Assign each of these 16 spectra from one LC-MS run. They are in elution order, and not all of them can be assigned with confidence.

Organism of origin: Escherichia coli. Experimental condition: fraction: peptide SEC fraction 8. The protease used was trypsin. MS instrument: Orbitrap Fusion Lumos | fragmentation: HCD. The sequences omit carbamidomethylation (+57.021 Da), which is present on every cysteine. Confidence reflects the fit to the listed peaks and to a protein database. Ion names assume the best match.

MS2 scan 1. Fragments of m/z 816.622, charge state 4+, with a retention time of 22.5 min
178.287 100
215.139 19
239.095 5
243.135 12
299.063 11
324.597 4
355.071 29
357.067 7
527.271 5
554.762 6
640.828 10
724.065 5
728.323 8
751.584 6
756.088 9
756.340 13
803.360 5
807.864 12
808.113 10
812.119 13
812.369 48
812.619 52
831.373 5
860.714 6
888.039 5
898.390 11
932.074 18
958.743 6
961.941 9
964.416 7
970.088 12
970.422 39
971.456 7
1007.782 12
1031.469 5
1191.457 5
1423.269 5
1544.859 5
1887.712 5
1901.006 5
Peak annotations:
m/z 527.271: y5
m/z 971.456: y9
m/z 554.762: y10++
m/z 961.941: y20++
m/z 898.390: y26+++
m/z 932.074: y27+++
m/z 970.088: y28+++
m/z 1007.782: y29+++
m/z 756.088: y29++++
m/z 243.135: b2
m/z 756.340: b7-NH3
m/z 215.139: a2
m/z 812.119: parent-H2O++++
m/z 812.369: parent-NH3++++
m/z 812.619: parent-NH3++++ isotope
m/z 970.422: y28+++ isotope
Rank 1: EILNTDSMHYHGSNAGNGGTVHSDEIASHGR, probability 90%
Modified residues: none
Residues the ladder does not order: E1-I2, D6-H11, G12-V21, S23-I26, A27-R31

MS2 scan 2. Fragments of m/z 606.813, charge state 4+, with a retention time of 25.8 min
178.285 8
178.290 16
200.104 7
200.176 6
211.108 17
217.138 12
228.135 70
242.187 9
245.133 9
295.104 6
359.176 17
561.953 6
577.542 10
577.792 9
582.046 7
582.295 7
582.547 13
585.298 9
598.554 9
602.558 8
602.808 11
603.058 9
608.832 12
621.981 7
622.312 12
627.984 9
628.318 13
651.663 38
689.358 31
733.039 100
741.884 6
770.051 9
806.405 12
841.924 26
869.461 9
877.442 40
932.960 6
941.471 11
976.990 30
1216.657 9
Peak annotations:
m/z 869.461: y9
m/z 1216.657: y12
m/z 608.832: y12++
m/z 741.884: y14++
m/z 806.405: y15++
m/z 841.924: y16++
m/z 877.442: y17++
m/z 585.298: y17+++
m/z 941.471: y18++
m/z 627.984: y18+++
m/z 976.990: y19++
m/z 651.663: y19+++
m/z 689.358: y20+++
m/z 733.039: y21+++
m/z 582.046: y22++++
m/z 228.135: b2
m/z 359.176: b3
m/z 932.960: y18-NH3++
m/z 211.108: b2-NH3
m/z 602.558: parent-NH3++++
m/z 200.104: internal-AQ
m/z 217.138: internal-ML-CO
m/z 245.133: internal-ML
m/z 582.295: y22++++ isotope
m/z 582.547: y22++++ 2nd isotope
m/z 602.808: parent-NH3++++ isotope
m/z 603.058: parent-NH3++++ 2nd isotope
m/z 628.318: y18+++ isotope
Rank 1: VQMLAQAAEEHPLHGGTGIAHTR, probability 90%
Modified residues: none
Residues the ladder does not order: E10-H11, P12-H14, G15-R23

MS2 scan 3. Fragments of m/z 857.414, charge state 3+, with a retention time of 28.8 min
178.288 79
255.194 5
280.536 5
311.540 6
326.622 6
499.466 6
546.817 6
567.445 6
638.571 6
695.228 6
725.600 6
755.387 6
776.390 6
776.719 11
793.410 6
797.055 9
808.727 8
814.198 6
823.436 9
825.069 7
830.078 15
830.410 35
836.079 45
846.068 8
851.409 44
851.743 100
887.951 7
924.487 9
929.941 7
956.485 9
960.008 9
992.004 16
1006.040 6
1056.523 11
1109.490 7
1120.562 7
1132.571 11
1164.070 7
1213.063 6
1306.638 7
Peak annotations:
m/z 793.410: y7
m/z 823.436: y15++
m/z 887.951: y16++
m/z 956.485: y17++
m/z 992.004: y18++
m/z 1056.523: y19++
m/z 1120.562: y20++
m/z 1164.070: y21++
m/z 1109.490: b10
m/z 776.390: y7-NH3
m/z 924.487: y17-CH4SO++
m/z 960.008: y18-CH4SO++
m/z 929.941: b17-H2O++
m/z 836.079: parent-CH4SO+++
m/z 851.409: parent-H2O+++
m/z 851.743: parent-NH3+++
Rank 1: ENSQEAHEAIRPSDVNVM[Oxidation]AESLK, probability 90%
Modified residues: oxidation on M18
Residues the ladder does not order: E1-N2, A9-I10, R11-N16, V17-K23

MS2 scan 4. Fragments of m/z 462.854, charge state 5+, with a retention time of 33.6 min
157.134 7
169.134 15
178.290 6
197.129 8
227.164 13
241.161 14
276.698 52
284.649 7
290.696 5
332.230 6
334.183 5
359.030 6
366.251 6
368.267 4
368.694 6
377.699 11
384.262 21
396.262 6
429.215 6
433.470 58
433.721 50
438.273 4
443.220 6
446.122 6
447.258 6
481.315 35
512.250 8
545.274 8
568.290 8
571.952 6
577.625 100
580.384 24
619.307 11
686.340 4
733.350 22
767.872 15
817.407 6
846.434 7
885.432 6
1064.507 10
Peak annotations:
m/z 332.230: y3
m/z 447.258: y4
m/z 619.307: y6
m/z 733.350: y7
m/z 846.434: y8
m/z 1064.507: y10
m/z 686.340: y13++
m/z 767.872: y14++
m/z 512.250: y14+++
m/z 817.407: y15++
m/z 545.274: y15+++
m/z 577.625: y16+++
m/z 384.262: b4
m/z 481.315: b5
m/z 241.161: b5++
m/z 580.384: b6
m/z 290.696: b6++
m/z 366.251: b4-H2O
m/z 157.134: a2
m/z 169.134: internal-PV-CO
m/z 197.129: internal-PV
m/z 396.262: internal-KAPV
m/z 568.290: internal-PVYAH
Rank 1: ALKAPVPVYAHVSMINGDDGKK, probability 99%
Modified residues: none
Residues the ladder does not order: A1-A4, A10-V12, S13-M14, G17-D18, G20-K22

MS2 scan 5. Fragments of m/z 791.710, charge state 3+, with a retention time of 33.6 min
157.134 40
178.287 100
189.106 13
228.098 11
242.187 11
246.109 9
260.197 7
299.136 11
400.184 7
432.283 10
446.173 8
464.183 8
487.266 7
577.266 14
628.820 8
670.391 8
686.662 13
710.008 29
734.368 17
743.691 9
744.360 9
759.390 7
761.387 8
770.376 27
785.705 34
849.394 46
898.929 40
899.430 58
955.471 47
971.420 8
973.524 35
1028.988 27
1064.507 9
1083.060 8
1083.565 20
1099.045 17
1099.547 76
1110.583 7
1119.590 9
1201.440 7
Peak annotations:
m/z 260.197: y2
m/z 432.283: y4
m/z 973.524: y9
m/z 487.266: y9++
m/z 1110.583: y10
m/z 734.368: y13++
m/z 849.394: y15++
m/z 898.929: y16++
m/z 955.471: y17++
m/z 1028.988: y18++
m/z 1064.507: y19++
m/z 710.008: y19+++
m/z 743.691: y20+++
m/z 246.109: b3
m/z 464.183: b5
m/z 577.266: b6
m/z 971.420: b18++
m/z 242.187: y2-H2O
m/z 228.098: b3-H2O
m/z 299.136: b4-H2O
m/z 400.184: b5-CH4SO
m/z 446.173: b5-H2O
m/z 770.376: parent-CH4SO+++
m/z 785.705: parent-H2O+++
m/z 899.430: y16++ isotope
Rank 1: SGTAM[Oxidation]LVDDYGHHPTEVDATIK, probability 90%
Modified residues: oxidation on M5
Residues the ladder does not order: S1-G2, Y10-H12, P14-D18, A19-T20, I21-K22

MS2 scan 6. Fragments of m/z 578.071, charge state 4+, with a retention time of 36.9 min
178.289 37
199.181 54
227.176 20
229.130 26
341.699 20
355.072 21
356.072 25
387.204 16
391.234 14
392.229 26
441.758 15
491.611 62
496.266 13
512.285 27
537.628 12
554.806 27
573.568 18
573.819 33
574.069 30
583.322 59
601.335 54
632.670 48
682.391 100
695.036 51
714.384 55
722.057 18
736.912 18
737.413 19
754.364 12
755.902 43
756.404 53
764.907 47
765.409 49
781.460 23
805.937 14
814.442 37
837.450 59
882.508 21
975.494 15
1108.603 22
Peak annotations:
m/z 512.285: y4
m/z 583.322: y5
m/z 682.391: y6
m/z 341.699: y6++
m/z 781.460: y7
m/z 391.234: y7++
m/z 882.508: y8
m/z 441.758: y8++
m/z 1108.603: y10
m/z 554.806: y10++
m/z 736.912: y14++
m/z 491.611: y14+++
m/z 695.036: y19+++
m/z 227.176: b2
m/z 837.450: b7
m/z 496.266: b9++
m/z 601.335: b11++
m/z 714.384: b13++
m/z 764.907: b14++
m/z 814.442: b15++
m/z 755.902: b14-H2O++
m/z 199.181: a2
m/z 573.568: parent-H2O++++
m/z 573.819: parent-NH3++++
m/z 574.069: parent-NH3++++ isotope
m/z 737.413: y14++ isotope
m/z 756.404: b14-H2O++ isotope
m/z 765.409: b14++ isotope
Rank 1: LIDKTEHPGPLPETVVAHLDK, probability 90%
Modified residues: none
Residues the ladder does not order: D3-H7, P8-G9, P10-L11, P12-E13, H18-K21

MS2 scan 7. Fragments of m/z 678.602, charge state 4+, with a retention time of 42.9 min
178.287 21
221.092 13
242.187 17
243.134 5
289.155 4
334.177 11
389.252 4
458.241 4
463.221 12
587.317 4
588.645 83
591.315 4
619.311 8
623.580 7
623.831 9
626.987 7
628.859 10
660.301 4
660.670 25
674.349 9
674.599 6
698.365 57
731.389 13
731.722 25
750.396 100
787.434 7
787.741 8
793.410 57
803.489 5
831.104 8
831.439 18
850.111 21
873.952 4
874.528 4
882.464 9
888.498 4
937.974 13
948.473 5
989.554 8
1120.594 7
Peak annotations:
m/z 389.252: y3
m/z 628.859: y10++
m/z 882.464: y15++
m/z 588.645: y15+++
m/z 626.987: y16+++
m/z 660.670: y17+++
m/z 698.365: y18+++
m/z 731.389: y19+++
m/z 750.396: y20+++
m/z 793.410: y21+++
m/z 831.104: y22+++
m/z 623.580: y22++++
m/z 850.111: y23+++
m/z 221.092: b2
m/z 334.177: b3
m/z 463.221: b4
m/z 619.311: b6
m/z 948.473: b9
m/z 873.952: y15-NH3++
m/z 591.315: a6
m/z 674.349: parent-NH3++++
m/z 243.134: internal-LE
m/z 623.831: y22++++ isotope
m/z 674.599: parent-NH3++++ isotope
m/z 731.722: y19+++ isotope
m/z 831.439: y22+++ isotope
Rank 1: YGLEGVITDPHTGDRRPLTEDTLR, probability 90%
Modified residues: none
Residues the ladder does not order: P10-D14, R15-D21, T22-R24

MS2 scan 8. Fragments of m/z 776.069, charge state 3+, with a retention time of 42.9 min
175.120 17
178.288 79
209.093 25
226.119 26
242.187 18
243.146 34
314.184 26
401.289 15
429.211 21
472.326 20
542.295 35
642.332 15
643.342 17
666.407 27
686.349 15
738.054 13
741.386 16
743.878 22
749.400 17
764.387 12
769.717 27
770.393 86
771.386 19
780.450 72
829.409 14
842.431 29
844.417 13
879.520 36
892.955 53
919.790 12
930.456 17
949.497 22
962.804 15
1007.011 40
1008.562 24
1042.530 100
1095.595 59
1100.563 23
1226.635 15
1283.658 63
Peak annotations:
m/z 175.120: y1
m/z 401.289: y3
m/z 472.326: y4
m/z 666.407: y6
m/z 780.450: y7
m/z 879.520: y8
m/z 1008.562: y9
m/z 1095.595: y10
m/z 1226.635: y11
m/z 1283.658: y12
m/z 642.332: y12++
m/z 749.400: y14++
m/z 842.431: y16++
m/z 892.955: y17++
m/z 949.497: y18++
m/z 1007.011: y19++
m/z 1042.530: y20++
m/z 738.054: y21+++
m/z 243.146: b2
m/z 314.184: b3
m/z 429.211: b4
m/z 542.295: b5
m/z 643.342: b6
m/z 829.409: b8
m/z 930.456: b9
m/z 1100.563: b11
m/z 226.119: b2-NH3
m/z 770.393: parent-NH3+++
Rank 1: NKADITGETLGMSEVNGHALIR, probability 99%
Modified residues: none
Residues the ladder does not order: G7-E8, G17-H18

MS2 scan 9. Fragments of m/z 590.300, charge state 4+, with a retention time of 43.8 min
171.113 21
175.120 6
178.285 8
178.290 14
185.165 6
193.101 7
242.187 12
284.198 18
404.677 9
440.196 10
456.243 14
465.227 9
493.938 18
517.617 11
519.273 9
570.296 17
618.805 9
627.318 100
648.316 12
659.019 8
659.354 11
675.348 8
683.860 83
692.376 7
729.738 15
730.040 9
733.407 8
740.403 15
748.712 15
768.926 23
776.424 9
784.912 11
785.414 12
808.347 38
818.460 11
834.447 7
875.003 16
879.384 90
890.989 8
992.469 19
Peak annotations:
m/z 175.120: y1
m/z 519.273: y4
m/z 648.316: y5
m/z 808.347: y6
m/z 404.677: y6++
m/z 879.384: y7
m/z 440.196: y7++
m/z 992.469: y8
m/z 465.227: b8++
m/z 570.296: b10++
m/z 627.318: b11++
m/z 683.860: b12++
m/z 456.243: b12+++
m/z 740.403: b13++
m/z 493.938: b13+++
m/z 517.617: b14+++
m/z 618.805: b11-NH3++
m/z 675.348: b12-NH3++
Rank 1: RKEQGNESPLNIIACENMVR, probability 90%
Modified residues: only the fixed ones
Residues the ladder does not order: R1-S8, P9-L10, N17-V19

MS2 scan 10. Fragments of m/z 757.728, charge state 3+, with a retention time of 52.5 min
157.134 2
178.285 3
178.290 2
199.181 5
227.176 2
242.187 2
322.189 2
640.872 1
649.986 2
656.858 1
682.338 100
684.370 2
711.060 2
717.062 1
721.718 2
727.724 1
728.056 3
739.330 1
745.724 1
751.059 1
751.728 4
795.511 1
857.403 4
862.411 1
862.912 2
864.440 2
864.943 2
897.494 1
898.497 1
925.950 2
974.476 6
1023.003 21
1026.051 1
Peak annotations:
m/z 322.189: y2
m/z 925.950: y16++
m/z 974.476: y17++
m/z 649.986: y17+++
m/z 1023.003: y18++
m/z 682.338: y18+++
m/z 227.176: b2
m/z 199.181: a2
m/z 751.728: parent-H2O+++
Rank 1: LIPPSQTFPRPAPMSEAEFR, probability 60%

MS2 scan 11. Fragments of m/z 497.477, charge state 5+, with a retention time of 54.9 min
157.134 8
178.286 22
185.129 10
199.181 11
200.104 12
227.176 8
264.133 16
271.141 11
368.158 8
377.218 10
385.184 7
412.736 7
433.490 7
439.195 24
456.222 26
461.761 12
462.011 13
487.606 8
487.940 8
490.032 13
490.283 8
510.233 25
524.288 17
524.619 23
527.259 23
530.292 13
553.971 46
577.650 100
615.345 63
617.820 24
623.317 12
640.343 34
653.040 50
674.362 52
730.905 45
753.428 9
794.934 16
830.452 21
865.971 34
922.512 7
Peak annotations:
m/z 617.820: y10++
m/z 674.362: y11++
m/z 730.905: y12++
m/z 487.606: y12+++
m/z 794.934: y13++
m/z 530.292: y13+++
m/z 830.452: y14++
m/z 553.971: y14+++
m/z 865.971: y15++
m/z 577.650: y15+++
m/z 922.512: y16++
m/z 615.345: y16+++
m/z 653.040: y17+++
m/z 200.104: b3
m/z 271.141: b4
m/z 385.184: b5
m/z 456.222: b6
m/z 527.259: b7
m/z 640.343: b8
m/z 753.428: b9
m/z 368.158: b5-NH3
m/z 439.195: b6-NH3
m/z 510.233: b7-NH3
m/z 623.317: b8-NH3
m/z 157.134: internal-AL-CO
m/z 185.129: internal-AL
m/z 199.181: internal-LL-CO
m/z 227.176: internal-LL
m/z 487.940: y12+++ isotope
Rank 1: AGAANAALLAAQILATHDKELHQR, probability 99%
Modified residues: none
Residues the ladder does not order: A1-A3, A15-R24

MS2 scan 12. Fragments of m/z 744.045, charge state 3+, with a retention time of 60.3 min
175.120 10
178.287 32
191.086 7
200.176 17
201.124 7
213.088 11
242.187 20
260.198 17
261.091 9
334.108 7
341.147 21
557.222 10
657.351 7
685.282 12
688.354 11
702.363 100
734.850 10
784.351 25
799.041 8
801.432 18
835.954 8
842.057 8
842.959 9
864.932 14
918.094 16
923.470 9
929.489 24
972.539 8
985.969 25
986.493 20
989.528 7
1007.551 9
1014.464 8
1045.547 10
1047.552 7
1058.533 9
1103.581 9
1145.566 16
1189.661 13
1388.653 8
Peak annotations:
m/z 260.198: y2
m/z 688.354: y6
m/z 972.539: y9
m/z 1103.581: y10
m/z 864.932: y15++
m/z 657.351: y17+++
m/z 261.091: b2
m/z 1014.464: b8
m/z 985.969: b17++
m/z 242.187: y2-H2O
Rank 1: MELKDYYAIMGVKPTDDLK, probability 90%
Modified residues: none
Residues the ladder does not order: M1-E2, L3-K4, D5-A8, G11-K13, P14-D17, L18-K19

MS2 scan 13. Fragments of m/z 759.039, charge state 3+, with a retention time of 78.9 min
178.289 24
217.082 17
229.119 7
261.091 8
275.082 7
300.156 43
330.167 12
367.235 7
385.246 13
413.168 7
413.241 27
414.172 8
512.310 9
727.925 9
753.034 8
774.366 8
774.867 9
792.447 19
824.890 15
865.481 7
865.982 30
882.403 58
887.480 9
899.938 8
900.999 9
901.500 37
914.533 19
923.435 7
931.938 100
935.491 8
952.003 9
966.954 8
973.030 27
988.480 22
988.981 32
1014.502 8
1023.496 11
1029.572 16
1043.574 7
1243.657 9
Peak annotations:
m/z 1014.502: y8
m/z 774.366: y13++
m/z 824.890: y14++
m/z 882.403: y15++
m/z 931.938: y16++
m/z 988.480: y17++
m/z 300.156: b3
m/z 413.241: b4
m/z 512.310: b5
m/z 899.938: y16-CH4SO++
m/z 385.246: a4
m/z 753.034: parent-H2O+++
m/z 217.082: internal-DT
m/z 229.119: internal-DL
m/z 261.091: internal-EM
m/z 774.867: y13++ isotope
m/z 988.981: y17++ isotope
Rank 1: ADLIVDTSEMSVHELAEM[Oxidation]LR, probability 85%
Modified residues: oxidation on M18
Residues the ladder does not order: A1-L3, S8-V12, H13-R20

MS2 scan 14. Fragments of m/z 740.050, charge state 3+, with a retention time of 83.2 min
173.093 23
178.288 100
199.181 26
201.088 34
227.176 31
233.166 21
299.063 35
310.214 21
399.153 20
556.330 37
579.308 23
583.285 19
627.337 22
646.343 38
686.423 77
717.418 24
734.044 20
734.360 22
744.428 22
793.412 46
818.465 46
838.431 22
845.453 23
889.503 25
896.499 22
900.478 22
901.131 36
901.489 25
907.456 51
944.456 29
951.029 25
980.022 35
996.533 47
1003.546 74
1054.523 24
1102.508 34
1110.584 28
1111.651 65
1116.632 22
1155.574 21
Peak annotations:
m/z 717.418: y7
m/z 818.465: y8
m/z 889.503: y9
m/z 1003.546: y10
m/z 1116.632: y11
m/z 901.489: y17++
m/z 201.088: b2
m/z 1102.508: b10
m/z 399.153: b4-H2O
m/z 173.093: a2
m/z 734.044: parent-H2O+++
Rank 1: AESEPEFAQLINATSVEAIAK, probability 90%
Modified residues: none
Residues the ladder does not order: A1-E2, S3-E4, P5-L10, S15-K21

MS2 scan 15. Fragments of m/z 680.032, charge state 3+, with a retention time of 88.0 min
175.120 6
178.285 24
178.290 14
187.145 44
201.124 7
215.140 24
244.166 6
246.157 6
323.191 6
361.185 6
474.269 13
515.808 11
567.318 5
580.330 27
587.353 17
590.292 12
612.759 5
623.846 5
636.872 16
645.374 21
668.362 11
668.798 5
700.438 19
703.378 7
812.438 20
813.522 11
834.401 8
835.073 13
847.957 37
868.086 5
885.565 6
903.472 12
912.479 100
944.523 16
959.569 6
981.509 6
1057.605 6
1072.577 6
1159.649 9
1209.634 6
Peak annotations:
m/z 175.120: y1
m/z 590.292: y6
m/z 703.378: y7
m/z 944.523: y9
m/z 1072.577: y10
m/z 1209.634: y11
m/z 812.438: y15++
m/z 847.957: y16++
m/z 912.479: y17++
m/z 215.140: b2
m/z 668.362: b12++
m/z 903.472: y17-H2O++
m/z 187.145: a2
m/z 201.124: internal-LS
Rank 1: TIEAGMILHQQLLSGAAER, probability 99%
Modified residues: none
Residues the ladder does not order: T1-I2, G5-L8, Q11-L12, S14-E18

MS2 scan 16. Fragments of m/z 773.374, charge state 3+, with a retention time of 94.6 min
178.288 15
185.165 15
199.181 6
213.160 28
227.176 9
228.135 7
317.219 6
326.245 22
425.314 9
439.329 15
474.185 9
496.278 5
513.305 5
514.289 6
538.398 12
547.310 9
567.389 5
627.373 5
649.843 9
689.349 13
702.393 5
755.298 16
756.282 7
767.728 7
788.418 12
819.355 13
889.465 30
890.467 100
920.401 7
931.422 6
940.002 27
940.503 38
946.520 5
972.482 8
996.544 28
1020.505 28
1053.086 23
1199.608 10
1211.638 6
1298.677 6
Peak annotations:
m/z 474.185: y4
m/z 819.355: y7
m/z 920.401: y8
m/z 228.135: b2
m/z 567.389: b5
Rank 1: VQILLSDNEDASLTPFTPDNE, probability 90%
Modified residues: none
Residues the ladder does not order: V1-Q2, S6-L13, P15-T17, P18-E21
Another precursor seems to contribute: LASQLSGWELNVMTVDDLQAK (3+), giving b5 513.305, y6 689.349, y7 788.418, y8 889.465, b9 972.482, y9 1020.505, b11 1199.608, b12 1298.677